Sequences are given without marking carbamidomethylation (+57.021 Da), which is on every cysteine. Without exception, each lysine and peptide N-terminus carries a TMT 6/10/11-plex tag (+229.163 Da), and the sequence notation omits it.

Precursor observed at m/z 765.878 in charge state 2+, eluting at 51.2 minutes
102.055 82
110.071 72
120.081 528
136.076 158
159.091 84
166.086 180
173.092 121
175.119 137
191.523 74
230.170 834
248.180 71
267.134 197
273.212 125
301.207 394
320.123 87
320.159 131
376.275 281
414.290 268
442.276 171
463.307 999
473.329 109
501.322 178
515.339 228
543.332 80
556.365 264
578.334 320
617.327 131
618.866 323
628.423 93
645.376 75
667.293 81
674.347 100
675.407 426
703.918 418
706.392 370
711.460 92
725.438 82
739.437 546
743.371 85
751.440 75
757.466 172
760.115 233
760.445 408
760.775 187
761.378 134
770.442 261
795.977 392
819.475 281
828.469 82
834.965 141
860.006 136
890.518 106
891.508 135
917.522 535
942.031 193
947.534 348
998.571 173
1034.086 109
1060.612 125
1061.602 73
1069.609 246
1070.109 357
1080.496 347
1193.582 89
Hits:
- GQMAGSFGDLATF (probable, 90%)
Modifications: only the fixed ones
Chemical formula: C65[13C]4H104N15[15N]O21S
Theoretical neutral mass: 1529.7387 Da
Bond coverage: 7 of 12
Neutral mass: 1529.741 Da
Specificity: one end was not made by the enzyme
Stretches of unproven order: G1-A4, F7-D9
Matched peaks: 120.08 Imm-F, 166.09 y1, 230.17 tag ion, 267.13 y2, 320.16 y3-H2O, 617.33 b4, 674.35 b5, 743.37 b6-H2O, 761.38 b6, 1080.50 b9, 1193.58 b10

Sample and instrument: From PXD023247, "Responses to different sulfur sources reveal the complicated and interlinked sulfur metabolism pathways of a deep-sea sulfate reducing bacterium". Organism of origin: Oceanidesulfovibrio marinus. Recorded for this sample: run type: fraction series; strain: CS1; material: cells. For digestion, trypsin was used. How were the spectra acquired? On Q Exactive Plus, using HCD.